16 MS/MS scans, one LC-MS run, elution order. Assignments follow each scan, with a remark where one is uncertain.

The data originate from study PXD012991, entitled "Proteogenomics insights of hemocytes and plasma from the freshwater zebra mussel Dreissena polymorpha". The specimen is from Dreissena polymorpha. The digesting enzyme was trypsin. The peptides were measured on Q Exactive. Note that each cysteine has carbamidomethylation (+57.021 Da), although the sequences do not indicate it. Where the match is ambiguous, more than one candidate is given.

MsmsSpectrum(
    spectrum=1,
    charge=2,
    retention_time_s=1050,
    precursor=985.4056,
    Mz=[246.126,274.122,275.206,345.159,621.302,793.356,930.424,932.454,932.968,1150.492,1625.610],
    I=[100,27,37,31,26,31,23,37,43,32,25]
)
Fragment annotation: y2 275.206 | y5 621.302 | y7 793.356 | y8 930.424 | y10 1150.492 | b2 274.122 | b3 345.159 | a2 246.126
Hits:
1. CLAGCQEGYHGDACDKK picked at isotope +1 - 0.90
Monoisotopic mass: 1967.7924 Da; Backbone bonds with an ion: 7 of 16; Taxon: Dreissena polymorpha

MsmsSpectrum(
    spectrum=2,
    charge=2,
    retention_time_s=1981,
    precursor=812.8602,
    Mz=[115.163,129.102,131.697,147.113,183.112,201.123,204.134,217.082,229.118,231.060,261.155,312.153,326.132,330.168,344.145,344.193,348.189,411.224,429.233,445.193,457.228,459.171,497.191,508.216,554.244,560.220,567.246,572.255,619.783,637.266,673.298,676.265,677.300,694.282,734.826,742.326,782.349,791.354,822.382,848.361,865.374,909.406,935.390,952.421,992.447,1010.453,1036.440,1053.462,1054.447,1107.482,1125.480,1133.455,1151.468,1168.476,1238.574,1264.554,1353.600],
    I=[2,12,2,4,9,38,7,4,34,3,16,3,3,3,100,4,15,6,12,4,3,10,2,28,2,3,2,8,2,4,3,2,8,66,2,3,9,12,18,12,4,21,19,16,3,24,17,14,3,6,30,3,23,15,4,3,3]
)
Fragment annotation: y1 147.113 | y2 204.134 | y3 261.155 | y4 348.189 | y5 508.216 | y6 637.266 | y7 694.282 | y8 865.374 | y9 952.421 | y10 1053.462 | y11 1168.476 | b2 229.118 | b3 344.145 | b4 457.228 | b5 572.255 | b6 673.298 | y1-H2O 129.102 | y7-H2O 676.265 | y8-NH3 848.361 | y9-NH3 935.390 | y10-NH3 1036.440 | y11-NH3 1151.468 | y12-NH3 1264.554 | b3-H2O 326.132 | b5-H2O 554.244 | b7-H2O 742.326 | a2 201.123 | a4 429.233 | int. DT 217.082 | int. DD 231.060 | int. LDT-H2O 312.153 | int. LDT 330.168 | int. DLDT 445.193 | int. DDLD 459.171
Hits:
1. LDDLDTSK[Carbamyl]GECSGGK - 0.90
Monoisotopic mass: 1623.7046 Da; Precursor mass error: +0.7 ppm; Backbone bonds with an ion: 13 of 14; Taxon: Dreissena polymorpha

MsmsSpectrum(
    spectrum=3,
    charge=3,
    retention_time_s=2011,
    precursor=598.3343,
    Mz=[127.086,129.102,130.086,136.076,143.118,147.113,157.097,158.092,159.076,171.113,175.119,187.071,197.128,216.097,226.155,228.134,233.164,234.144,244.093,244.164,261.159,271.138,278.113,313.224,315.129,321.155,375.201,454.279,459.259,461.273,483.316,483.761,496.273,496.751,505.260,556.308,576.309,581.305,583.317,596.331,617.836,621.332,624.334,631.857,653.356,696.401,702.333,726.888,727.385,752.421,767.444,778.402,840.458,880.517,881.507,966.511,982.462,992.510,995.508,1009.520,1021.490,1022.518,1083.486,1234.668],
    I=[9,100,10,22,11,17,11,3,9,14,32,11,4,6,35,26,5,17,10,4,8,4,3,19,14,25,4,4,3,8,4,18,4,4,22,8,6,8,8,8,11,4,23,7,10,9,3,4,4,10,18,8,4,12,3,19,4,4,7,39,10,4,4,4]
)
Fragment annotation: y1 175.119 | y9 966.511 | y9^2 483.761 | y11 1234.668 | y11^2 617.836 | y12^2 653.356 | y13^2 726.888 | y16^2 840.458 | b2 171.113 | b3 228.134 | y1-NH3 158.092 | b12-H2O^2 576.309 | a2 143.118 | int. GGIF 375.201 | y13^2 M+1 727.385
Hits:
1. LGGIFAPK[Carbamyl]PSTGPHKSR - 0.35
2. LGGIFAPKPSTGPHK[Carbamyl]SR - 0.30
3. anything else - 0.35
The peaks do not settle the modification site.

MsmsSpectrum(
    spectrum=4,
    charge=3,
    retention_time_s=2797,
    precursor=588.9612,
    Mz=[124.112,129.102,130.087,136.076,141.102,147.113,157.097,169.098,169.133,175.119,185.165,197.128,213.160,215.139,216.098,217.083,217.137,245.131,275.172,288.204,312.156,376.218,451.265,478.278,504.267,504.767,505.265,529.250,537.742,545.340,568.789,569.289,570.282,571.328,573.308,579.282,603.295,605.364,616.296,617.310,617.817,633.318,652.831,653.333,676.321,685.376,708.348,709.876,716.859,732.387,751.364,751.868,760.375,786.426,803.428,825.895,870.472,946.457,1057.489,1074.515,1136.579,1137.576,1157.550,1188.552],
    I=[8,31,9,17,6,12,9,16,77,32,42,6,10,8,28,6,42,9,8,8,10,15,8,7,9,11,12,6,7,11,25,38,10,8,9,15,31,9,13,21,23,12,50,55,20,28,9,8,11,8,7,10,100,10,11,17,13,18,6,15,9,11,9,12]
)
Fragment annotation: y1 175.119 | y2 288.204 | y3 451.265 | y5 685.376 | y6 786.426 | y7 946.457 | y8 1074.515 | b2 213.160 | y8-NH3 1057.489 | y8-NH3^2 529.250 | y9-CH4SO 1157.550 | a2 185.165 | Imm-Y 136.076
Hits:
1. LVDTLM[Oxidation]QCTPHYIR picked at isotope +2 - 0.99
Monoisotopic mass: 1761.8542 Da; Backbone bonds with an ion: 8 of 13; Taxon: Dreissena polymorpha

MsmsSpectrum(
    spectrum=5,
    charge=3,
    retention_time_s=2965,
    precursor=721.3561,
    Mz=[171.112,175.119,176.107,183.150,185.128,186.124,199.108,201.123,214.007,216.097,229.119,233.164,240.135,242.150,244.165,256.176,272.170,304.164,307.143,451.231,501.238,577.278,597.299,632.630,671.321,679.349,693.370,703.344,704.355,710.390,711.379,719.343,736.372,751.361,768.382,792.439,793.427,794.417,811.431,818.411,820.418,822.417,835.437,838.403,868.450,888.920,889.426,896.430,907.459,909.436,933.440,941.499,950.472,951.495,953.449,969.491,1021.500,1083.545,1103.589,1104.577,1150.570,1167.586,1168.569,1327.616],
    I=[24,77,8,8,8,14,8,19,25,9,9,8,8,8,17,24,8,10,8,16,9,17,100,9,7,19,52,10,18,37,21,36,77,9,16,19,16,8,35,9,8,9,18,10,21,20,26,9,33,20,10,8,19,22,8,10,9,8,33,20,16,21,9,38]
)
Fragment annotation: y1 175.119 | y2 304.164 | y3 451.231 | y5 679.349 | y6 736.372 | y7 835.437 | y8 950.472 | b2 256.176 | b5 597.299 | b6 710.390 | b7 811.431 | b8 868.450 | b9 969.491 | b10 1083.545 | b12 1327.616 | y6-NH3 719.343 | y7-NH3 818.411 | y8-NH3 933.440 | b6-NH3 693.370 | b7-H2O 793.427 | b7-NH3 794.417 | b9-H2O 951.495 | int. DI-CO 201.123 | int. TN 216.097 | int. DI 229.119
Hits:
1. RVPEDITGTNEDVGGK[Carbamyl]FER - 0.90
Monoisotopic mass: 2161.0400 Da; Precursor mass error: +3.0 ppm; Backbone bonds with an ion: 14 of 18; Taxon: Dreissena polymorpha

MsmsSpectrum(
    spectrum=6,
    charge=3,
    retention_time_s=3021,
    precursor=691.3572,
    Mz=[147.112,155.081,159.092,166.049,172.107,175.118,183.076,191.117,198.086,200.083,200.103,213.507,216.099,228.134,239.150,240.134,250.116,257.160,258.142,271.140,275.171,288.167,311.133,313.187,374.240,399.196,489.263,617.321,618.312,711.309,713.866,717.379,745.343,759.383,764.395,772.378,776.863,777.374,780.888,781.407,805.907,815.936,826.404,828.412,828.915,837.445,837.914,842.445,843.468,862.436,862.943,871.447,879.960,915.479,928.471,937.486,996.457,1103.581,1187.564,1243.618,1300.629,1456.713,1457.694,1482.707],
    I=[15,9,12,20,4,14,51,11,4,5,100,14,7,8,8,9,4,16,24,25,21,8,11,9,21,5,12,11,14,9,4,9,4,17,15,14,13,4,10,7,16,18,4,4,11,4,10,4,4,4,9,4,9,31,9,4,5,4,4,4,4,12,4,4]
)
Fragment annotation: y1 147.112 | y2 275.171 | y3 374.240 | y4 489.263 | y5 618.312 | y6 717.379 | y13^2 780.888 | y14^2 837.445 | b2 200.103 | b3 271.140 | b4 399.196 | y2-H2O 257.160 | y2-NH3 258.142 | y7-NH3 871.447 | y13-NH3^2 772.378 | y14-NH3^2 828.915 | y16-NH3^2 928.471 | b2-NH3 183.076 | a2 172.107 | int. VQ 228.134 | int. AQI 313.187
Hits:
1. AQAQIADRLGCK[Carbamyl]VEDVQK - 0.85
2. anything else - 0.15
Monoisotopic mass: 2071.0480 Da; Precursor mass error: +0.8 ppm; Backbone bonds with an ion: 10 of 17

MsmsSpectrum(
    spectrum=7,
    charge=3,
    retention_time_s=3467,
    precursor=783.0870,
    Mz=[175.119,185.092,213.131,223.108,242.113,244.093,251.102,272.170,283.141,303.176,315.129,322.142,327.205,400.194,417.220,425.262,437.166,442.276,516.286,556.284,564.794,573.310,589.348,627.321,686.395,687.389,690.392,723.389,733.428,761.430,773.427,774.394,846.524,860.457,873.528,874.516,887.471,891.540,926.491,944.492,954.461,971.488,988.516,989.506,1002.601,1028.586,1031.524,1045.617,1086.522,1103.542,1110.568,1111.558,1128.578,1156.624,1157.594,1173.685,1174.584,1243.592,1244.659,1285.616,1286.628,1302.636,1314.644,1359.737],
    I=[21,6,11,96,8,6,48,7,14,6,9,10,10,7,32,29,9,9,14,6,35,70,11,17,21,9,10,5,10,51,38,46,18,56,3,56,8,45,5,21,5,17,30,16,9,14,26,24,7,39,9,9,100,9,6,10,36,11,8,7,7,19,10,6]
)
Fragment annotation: no assignments
Hits: no confident match

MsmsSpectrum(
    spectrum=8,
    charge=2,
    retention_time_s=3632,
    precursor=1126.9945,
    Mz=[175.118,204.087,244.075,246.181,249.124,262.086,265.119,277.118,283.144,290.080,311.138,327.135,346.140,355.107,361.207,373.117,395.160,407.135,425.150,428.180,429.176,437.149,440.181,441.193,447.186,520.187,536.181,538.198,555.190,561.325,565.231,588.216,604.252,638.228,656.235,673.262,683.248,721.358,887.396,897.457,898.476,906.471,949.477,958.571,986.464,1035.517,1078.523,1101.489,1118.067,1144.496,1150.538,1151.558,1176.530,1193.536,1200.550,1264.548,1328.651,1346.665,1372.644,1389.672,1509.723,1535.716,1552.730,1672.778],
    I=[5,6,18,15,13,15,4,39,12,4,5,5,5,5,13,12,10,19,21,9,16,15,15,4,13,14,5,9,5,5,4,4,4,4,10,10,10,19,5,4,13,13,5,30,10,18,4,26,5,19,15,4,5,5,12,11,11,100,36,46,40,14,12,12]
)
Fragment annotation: y2 246.181 | y3 361.207 | y5 561.325 | y6 721.358 | y8 949.477 | y9 1078.523 | y10 1193.536 | y12 1389.672 | y13 1552.730 | b2 277.118 | b3 437.149 | b4 538.198 | y10-NH3 1176.530 | y12-NH3 1372.644 | y13-NH3 1535.716 | b4-H2O 520.187 | b5-H2O 683.248 | a2 249.124 | int. CTY-H2O 407.135 | int. CTY 425.150 | int. TYY 428.180 | int. CTYY 588.216
Hits:
1. FECTYYPVDEGK[Carbamyl]CTVDVK - 0.70
2. anything else - 0.30

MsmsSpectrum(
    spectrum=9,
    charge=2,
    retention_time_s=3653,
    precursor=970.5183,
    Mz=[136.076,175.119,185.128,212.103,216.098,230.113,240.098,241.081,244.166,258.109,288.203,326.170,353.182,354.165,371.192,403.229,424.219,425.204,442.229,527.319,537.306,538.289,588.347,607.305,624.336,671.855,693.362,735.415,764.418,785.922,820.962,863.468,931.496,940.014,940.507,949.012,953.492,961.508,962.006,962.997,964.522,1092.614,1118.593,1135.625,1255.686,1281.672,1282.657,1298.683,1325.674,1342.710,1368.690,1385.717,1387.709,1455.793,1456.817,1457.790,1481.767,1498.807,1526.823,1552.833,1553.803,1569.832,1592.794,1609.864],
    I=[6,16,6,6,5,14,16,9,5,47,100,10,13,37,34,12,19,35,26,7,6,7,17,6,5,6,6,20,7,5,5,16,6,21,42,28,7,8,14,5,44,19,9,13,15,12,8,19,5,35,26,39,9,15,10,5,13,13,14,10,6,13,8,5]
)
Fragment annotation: y1 175.119 | y2 288.203 | y3 403.229 | y5 588.347 | y6 735.415 | y7 863.468 | y8 964.522 | y9 1135.625 | y10 1298.683 | y11 1385.717 | y11^2 693.362 | y12 1498.807 | y13 1569.832 | b2 258.109 | b3 371.192 | b4 442.229 | y9-NH3 1118.593 | y11-NH3 1368.690 | y12-NH3 1481.767 | b2-H2O 240.098 | b2-NH3 241.081 | b3-H2O 353.182 | b3-NH3 354.165 | b4-H2O 424.219 | b4-NH3 425.204 | b5-H2O 537.306 | b5-NH3 538.289 | b6-H2O 624.336 | a2 230.113 | parent-H2O^2 961.508 | parent-NH3^2 962.006 | int. IA 185.128 | Imm-Y 136.076
Hits:
1. QEIALSYK[Carbamyl]TQFGKDLR - 0.90
Monoisotopic mass: 1939.0163 Da; Precursor mass error: +2.9 ppm; Backbone bonds with an ion: 13 of 15

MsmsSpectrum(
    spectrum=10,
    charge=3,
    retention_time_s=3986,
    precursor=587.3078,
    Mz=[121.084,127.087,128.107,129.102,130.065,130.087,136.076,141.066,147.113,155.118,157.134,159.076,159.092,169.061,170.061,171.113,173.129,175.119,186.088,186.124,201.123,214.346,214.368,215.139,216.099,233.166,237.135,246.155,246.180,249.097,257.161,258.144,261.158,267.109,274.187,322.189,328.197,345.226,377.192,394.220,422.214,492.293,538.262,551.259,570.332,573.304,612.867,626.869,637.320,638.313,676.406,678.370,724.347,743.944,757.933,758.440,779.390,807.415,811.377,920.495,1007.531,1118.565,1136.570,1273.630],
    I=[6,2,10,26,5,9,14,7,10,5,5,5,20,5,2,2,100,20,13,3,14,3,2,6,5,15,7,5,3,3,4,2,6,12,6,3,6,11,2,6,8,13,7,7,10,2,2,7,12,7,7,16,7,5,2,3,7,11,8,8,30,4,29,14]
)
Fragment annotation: y1 175.119 | y2 274.187 | y3 345.226 | y4 492.293 | y5 678.370 | y6 807.415 | y7 920.495 | y8 1007.531 | y9 1136.570 | y10 1273.630 | y10^2 637.320 | y13^2 779.390 | b2 201.123 | y2-NH3 257.161 | y3-NH3 328.197 | y9-H2O 1118.565 | a2 173.129 | int. VA 171.113 | int. AN 186.088 | int. VH 237.135 | int. HE-H2O 249.097 | int. HE 267.109 | int. ANVH 422.214 | Imm-W 159.092
Hits:
1. TVANVHESLEWFAVR picked at isotope +2 - 0.99
Monoisotopic mass: 1756.8897 Da; Backbone bonds with an ion: 11 of 14

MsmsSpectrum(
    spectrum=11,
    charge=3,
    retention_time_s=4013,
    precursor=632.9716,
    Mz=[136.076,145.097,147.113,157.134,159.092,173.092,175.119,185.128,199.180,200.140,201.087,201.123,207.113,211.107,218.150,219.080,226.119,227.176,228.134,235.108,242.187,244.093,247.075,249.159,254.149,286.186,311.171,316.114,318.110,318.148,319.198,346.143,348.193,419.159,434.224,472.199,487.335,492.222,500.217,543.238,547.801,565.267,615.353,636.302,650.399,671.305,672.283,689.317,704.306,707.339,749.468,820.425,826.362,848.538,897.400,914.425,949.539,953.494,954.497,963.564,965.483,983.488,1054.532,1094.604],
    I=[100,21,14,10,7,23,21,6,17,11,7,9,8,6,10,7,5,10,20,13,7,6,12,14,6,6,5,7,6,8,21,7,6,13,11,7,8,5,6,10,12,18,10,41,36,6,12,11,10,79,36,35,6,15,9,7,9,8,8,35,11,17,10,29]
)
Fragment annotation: no assignments
Hits: unassigned

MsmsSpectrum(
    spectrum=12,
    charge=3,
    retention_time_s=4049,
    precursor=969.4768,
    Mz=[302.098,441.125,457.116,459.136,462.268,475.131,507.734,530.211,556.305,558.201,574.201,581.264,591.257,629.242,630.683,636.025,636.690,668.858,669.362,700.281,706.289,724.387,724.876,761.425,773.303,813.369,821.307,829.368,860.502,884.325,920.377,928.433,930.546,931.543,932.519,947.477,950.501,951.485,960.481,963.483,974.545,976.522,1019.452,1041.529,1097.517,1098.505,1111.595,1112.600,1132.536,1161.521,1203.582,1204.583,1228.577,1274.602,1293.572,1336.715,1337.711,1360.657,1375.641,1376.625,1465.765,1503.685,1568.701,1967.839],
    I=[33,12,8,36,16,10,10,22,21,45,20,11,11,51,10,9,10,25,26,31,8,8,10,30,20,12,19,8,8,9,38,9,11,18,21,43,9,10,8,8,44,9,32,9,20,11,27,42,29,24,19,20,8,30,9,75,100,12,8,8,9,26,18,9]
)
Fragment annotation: y4 462.268 | y6 761.425 | y7 860.502 | y8 974.545 | y9 1111.595 | y9^2 556.305 | y11 1336.715 | y11^2 668.858 | b10 1161.521 | b10^2 581.264 | b9-H2O^2 507.734 | b10-CH4SO 1097.517 | b12-CH4SO 1375.641 | b13-CH4SO 1503.685 | y11^2 M+1 669.362 | y9 M+1 1112.600 | y11 M+1 1337.711
Hits:
1. NERM[Oxidation]PSTTVEMFQPQHNVWLSLSR picked at isotope +3 - 0.85
2. anything else - 0.15
Monoisotopic mass: 2902.3854 Da; Backbone bonds with an ion: 7 of 23; Taxon: Dreissena polymorpha

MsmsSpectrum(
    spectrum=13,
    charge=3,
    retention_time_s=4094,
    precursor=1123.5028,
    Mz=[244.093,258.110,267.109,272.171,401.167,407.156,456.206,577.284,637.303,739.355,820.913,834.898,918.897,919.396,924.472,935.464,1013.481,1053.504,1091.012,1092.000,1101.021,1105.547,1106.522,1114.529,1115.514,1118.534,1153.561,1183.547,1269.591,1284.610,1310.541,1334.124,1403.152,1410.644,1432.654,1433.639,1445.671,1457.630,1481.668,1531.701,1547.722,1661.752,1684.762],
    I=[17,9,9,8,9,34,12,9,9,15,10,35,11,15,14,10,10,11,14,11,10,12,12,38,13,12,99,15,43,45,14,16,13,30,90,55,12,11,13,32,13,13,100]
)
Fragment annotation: y6 739.355 | y8 924.472 | y9 1053.504 | y11 1269.591 | y12 1432.654 | y14^2 834.898 | y24^2 1445.671 | b2 244.093 | b3 407.156 | b11 1310.541 | b15^2 918.897 | b15^2 M+1 919.396
Hits:
1. NEYASHNYTTEFIEHVYSEEGKGVFTCR picked at isotope +1 - 0.60
2. NEYASHN[Deamidated]YTTEFIEHVYSEEGKGVFTCR - 0.30
Either deamidation, or the instrument picked a heavier isotope.
Taxon: Dreissena polymorpha

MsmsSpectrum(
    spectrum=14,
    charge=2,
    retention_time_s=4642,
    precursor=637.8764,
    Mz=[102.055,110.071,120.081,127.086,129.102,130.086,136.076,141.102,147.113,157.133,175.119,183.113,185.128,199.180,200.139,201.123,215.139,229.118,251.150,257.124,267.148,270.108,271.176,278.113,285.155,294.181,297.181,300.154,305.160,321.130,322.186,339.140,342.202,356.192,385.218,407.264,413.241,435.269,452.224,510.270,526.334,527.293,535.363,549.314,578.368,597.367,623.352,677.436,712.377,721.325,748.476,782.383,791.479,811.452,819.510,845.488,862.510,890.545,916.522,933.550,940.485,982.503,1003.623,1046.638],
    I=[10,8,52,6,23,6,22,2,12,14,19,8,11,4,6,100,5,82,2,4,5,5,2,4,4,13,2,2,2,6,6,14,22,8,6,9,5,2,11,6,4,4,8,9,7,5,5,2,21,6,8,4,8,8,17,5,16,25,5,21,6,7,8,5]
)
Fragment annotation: y1 147.113 | y2 294.181 | y3 407.264 | y4 578.368 | y5 677.436 | y6 791.479 | y7 862.510 | y8 933.550 | y9 1046.638 | b2 229.118 | b3 342.202 | b4 413.241 | y1-H2O 129.102 | y1-NH3 130.086 | y7-NH3 845.488 | y8-NH3 916.522 | a2 201.123 | int. LA-CO 157.133 | int. LA 185.128 | int. AAN 257.124 | int. VK[Carbamyl] 271.176 | int. ANV 285.155 | int. AANV 356.192 | int. NVK[Carbamyl] 385.218 | Imm-F 120.081
Hits:
1. DLLAANVK[Carbamyl]IFK - 0.90
Monoisotopic mass: 1273.7394 Da; Precursor mass error: -0.9 ppm; Backbone bonds with an ion: 9 of 10

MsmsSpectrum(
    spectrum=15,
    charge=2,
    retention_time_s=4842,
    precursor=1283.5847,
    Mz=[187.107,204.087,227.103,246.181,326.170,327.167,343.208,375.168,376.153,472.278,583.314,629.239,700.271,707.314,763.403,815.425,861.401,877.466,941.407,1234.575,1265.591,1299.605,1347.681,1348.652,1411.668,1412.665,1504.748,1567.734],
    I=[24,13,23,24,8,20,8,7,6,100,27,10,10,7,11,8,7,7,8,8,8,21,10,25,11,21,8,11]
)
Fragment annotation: y2 246.181 | y4 472.278 | y6 763.403 | y11 1411.668 | y13 1567.734 | b2 187.107 | y5-NH3 583.314 | y10-CH4SO 1234.575 | b4-H2O 327.167 | int. PE 227.103 | int. PEV 326.170 | int. M[Oxidation]DL 376.153 | y11 M+1 1412.665
Hits:
1. SVASFFDEN[Deamidated]GVLCM[Oxidation]DLYQPEVK picked at isotope +1 - 0.85
2. anything else - 0.15
Monoisotopic mass: 2564.1451 Da; Backbone bonds with an ion: 6 of 21

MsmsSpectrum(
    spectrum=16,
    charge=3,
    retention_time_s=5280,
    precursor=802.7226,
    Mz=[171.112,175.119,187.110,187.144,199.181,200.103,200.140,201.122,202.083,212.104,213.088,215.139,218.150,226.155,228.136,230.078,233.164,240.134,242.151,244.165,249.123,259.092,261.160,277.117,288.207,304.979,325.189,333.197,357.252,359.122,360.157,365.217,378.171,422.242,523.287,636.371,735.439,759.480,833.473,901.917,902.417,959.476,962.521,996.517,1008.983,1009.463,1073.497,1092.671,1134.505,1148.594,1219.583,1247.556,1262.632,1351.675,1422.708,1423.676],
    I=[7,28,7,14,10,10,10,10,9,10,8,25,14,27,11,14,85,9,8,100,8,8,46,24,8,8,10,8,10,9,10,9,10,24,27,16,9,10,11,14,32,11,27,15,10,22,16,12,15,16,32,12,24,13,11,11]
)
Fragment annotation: no assignments
Hits: unidentified